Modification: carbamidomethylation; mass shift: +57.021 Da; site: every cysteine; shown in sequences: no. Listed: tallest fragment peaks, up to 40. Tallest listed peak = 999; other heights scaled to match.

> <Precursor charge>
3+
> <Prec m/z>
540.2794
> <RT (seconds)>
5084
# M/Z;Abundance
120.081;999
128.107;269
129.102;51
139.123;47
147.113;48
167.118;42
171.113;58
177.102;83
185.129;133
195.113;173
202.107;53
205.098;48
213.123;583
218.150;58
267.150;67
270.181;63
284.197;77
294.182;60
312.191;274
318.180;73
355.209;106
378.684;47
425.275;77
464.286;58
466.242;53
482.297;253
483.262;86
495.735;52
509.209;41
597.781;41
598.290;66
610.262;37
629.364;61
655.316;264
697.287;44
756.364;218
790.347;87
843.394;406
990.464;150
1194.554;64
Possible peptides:
- [+42.0106]-LGVLGFFSTGDQHAK	0.85
Mass error: +0.8 ppm
Share of listed intensity explained: 92%
Bonds covered: 13 of 14
From protein: Pyrethroid hydrolase Ces2e (Ces2e, Q8BK48)
Taxon: Mus musculus
Observed mass: 1617.816 Da
Residues whose order the peaks leave open: L1-G2
Peak assignments: y1 +K (147.113) | y2 +A (218.150) | y3 +H (355.209) | y4 +Q (483.262) | y5 +D (598.290) | y6 +G (655.316) | y7 +T (756.364) | y7^2 (378.684) | y8 +S (843.394) | y9 +F (990.464) | y9^2 (495.735) | y11 +GF (1194.554) | y11^2 (597.781) | b2 +[+42.0106]-LG (213.123) | b3 +V (312.191) | b4 +L (425.275) | b5 +G (482.297) | b6 +F (629.364) | y1-H2O (129.102) | y4-NH3 (466.242) | b2-H2O (195.113) | b3-H2O (294.182) | b5-H2O (464.286) | a1 (128.107) | a2 (185.129) | a3 (284.197) | internal LG (171.113) | internal GF-CO (177.102) | internal GF (205.098) | internal GVL (270.181) | internal LGF (318.180) | F immonium (120.081)

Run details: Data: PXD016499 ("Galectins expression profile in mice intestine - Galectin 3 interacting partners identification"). Taxonomy: Mus musculus. Sample conditions: strain: C57BL/6; material: jejunum enterocytes. The digesting enzyme was trypsin. The spectra were recorded with HCD fragmentation.